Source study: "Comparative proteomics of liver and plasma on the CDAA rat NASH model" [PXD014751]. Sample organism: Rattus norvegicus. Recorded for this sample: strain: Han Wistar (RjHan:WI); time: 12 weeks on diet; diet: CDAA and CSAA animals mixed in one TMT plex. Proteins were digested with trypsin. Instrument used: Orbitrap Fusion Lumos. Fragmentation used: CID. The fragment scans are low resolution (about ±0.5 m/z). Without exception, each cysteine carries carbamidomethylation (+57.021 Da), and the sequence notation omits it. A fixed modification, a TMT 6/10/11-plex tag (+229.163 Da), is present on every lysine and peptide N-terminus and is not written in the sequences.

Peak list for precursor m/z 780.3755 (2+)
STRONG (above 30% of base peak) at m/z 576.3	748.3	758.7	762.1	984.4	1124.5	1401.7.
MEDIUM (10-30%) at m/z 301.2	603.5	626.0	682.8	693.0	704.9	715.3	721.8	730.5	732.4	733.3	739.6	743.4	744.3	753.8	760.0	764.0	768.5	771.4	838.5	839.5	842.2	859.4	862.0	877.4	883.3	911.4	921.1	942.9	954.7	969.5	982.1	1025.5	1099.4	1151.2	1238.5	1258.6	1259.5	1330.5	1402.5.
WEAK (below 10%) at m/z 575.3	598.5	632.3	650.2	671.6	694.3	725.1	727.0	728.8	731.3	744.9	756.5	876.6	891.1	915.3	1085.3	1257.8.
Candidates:
- ACDTSFNVNFR, probability 99%
Mods: only the fixed ones; Explained intensity: 30%; Backbone bonds with an ion: 8 of 10; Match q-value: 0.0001; Source protein: L-xylulose reductase (Dcxr, Q920P0); Observed mass: 1558.736 Da; Residues the ladder does not order: S5-F6, F10-R11
Peak annotations: [(883.3, "y7"), (984.4, "y8"), (1099.4, "y9"), (1259.5, "y10"), (301.2, "b1"), (576.3, "b3"), (911.4, "b6"), (1025.5, "b7"), (1124.5, "b8"), (1238.5, "b9"), (632.3, "y5-NH3"), (771.4, "prec-H2O++")]